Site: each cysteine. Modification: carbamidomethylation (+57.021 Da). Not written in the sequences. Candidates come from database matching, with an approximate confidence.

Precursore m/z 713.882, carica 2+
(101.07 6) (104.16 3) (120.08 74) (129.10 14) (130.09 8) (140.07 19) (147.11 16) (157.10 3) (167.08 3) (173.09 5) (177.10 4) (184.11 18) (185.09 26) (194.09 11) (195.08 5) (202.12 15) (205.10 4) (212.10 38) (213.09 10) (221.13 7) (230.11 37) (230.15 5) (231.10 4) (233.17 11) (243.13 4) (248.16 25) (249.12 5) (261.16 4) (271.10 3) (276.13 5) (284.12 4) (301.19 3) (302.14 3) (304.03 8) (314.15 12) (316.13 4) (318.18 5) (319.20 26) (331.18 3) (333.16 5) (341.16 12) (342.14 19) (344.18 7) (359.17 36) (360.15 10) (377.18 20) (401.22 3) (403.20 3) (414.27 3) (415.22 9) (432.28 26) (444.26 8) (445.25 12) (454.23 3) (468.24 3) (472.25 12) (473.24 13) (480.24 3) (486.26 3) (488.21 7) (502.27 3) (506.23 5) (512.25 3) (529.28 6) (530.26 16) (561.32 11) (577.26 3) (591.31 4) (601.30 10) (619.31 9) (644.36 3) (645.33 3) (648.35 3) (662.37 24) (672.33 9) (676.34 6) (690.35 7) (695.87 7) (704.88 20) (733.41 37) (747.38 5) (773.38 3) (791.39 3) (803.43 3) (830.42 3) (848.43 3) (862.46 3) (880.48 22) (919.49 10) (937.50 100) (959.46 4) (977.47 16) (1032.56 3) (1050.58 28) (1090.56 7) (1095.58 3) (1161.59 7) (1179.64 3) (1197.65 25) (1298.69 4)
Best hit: QTFLGFATELATK
Certainty: 99%
Formula: C66H103N15O20
Calculated monoisotopic mass: 1425.7504 Da
Matched intensity: 74%
Bonds covered: 11 of 12
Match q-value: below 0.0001
Protein: Pyrroline-5-carboxylate reductase (proC, A0AAI8ML00)
Protein's organism: Helicobacter cinaedi
Neutral mass: 1425.749 Da
Order not fixed by the main ion series: Q1-T2
Matched peaks:
| m/z | ion |
|---|---|
| 101.07 | a1 |
| 120.08 | imm(F) |
| 129.10 | y1-18 |
| 130.09 | y1-17 |
| 147.11 | y1 |
| 173.09 | internal AT |
| 177.10 | internal GF-28 |
| 202.12 | a2 |
| 205.10 | internal GF |
| 212.10 | b2-18 |
| 213.09 | b2-17 |
| 221.13 | internal TF-28 |
| 230.11 | b2 |
| 230.15 | y2-18 |
| 231.10 | internal TE |
| 233.17 | internal FL-28 |
| 243.13 | internal EL |
| 248.16 | y2 |
| 249.12 | internal TF |
| 261.16 | internal FL |
| 276.13 | internal GFA |
| 284.12 | internal ATE-18 |
| 301.19 | y3-18 |
| 302.14 | internal ATE |
| 318.18 | internal FLG |
| 319.20 | y3 |
| 344.18 | internal TEL |
| 359.17 | b3-18 |
| 360.15 | b3-17 |
| 377.18 | b3 |
| 414.27 | y4-18 |
| 415.22 | internal ATEL |
| 432.28 | y4 |
| 472.25 | b4-18 |
| 473.24 | b4-17 |
| 529.28 | b5-18 |
| 530.26 | b5-17 |
| 561.32 | y5 |
| 644.36 | y6-18 |
| 662.37 | y6 |
| 676.34 | b6-18 |
| 704.88 | parent-18(2+) |
| 733.41 | y7 |
| 747.38 | b7-18 |
| 848.43 | b8-18 |
| 862.46 | y8-18 |
| 880.48 | y8 |
| 919.49 | y9-18 |
| 937.50 | y9 |
| 977.47 | b9-18 |
| 1032.56 | y10-18 |
| 1050.58 | y10 |
| 1090.56 | b10-18 |
| 1161.59 | b11-18 |
| 1179.64 | y11-18 |
| 1197.65 | y11 |

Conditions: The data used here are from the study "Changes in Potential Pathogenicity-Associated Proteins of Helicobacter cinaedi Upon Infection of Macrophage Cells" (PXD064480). Sample organism: Helicobacter cinaedi CCUG 18818 = ATCC BAA-847. Conditions of this sample: strain: ATCC BAA-847. Protease for the digest: trypsin. Recorded on Q Exactive HF.